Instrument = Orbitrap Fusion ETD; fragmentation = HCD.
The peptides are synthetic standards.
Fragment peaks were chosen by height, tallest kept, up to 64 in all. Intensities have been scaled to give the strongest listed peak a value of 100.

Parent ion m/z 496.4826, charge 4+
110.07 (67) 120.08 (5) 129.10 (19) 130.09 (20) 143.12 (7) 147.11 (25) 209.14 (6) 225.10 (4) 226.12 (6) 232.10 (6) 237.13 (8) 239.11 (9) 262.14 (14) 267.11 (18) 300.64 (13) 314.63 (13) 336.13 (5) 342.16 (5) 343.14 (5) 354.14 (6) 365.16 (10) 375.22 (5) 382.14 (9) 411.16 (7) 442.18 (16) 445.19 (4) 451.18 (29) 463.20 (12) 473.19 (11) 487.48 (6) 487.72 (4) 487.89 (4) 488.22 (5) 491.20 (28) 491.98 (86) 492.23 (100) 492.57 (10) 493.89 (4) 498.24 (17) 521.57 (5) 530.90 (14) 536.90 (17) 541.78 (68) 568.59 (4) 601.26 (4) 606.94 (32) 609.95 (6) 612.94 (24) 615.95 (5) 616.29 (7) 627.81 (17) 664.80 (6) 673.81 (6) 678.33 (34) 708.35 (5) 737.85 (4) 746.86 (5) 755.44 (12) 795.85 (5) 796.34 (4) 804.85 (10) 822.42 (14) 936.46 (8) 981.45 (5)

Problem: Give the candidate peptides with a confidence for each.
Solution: HESHHTGDFRFQEIDK (almost certain)

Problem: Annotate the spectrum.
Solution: 147.11 y1+, 262.14 y2+, 375.22 y3+, 541.78 y8++, 627.81 y10++, 678.33 y11++, 746.86 y12++, 498.24 y12+++, 615.95 y15+++, 267.11 b2+, 354.14 b3+, 491.20 b4+, 314.63 b5++, 365.16 b6++, 451.18 b8++, 493.89 b12+++, 804.85 b13++, 536.90 b13+++, 612.94 b15+++, 129.10 y1-H2O+, 130.09 y1-NH3+, 737.85 y12-H2O++, 336.13 b3-H2O+, 473.19 b4-H2O+, 442.18 b8-H2O++, 796.34 b13-NH3++, 239.11 a2+, 463.20 a4+, 491.98 precursor-H2O++++, 225.10 internal SH, 411.16 internal HTGD, 110.07 imm. H, 120.08 imm. F, 492.23 precursor-H2O++++ M+1, 616.29 y15+++ M+1

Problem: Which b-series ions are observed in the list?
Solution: b2, b3, b4, b5, b6, b8, b12, b13 and b15.

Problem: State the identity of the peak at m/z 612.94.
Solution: For m/z 612.94, the assignment is b15+++: the first 15 residues (HESHHTGDFRFQEID), charge 3+.

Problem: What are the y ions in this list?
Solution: y1, y2, y3, y8, y10, y11, y12 and y15.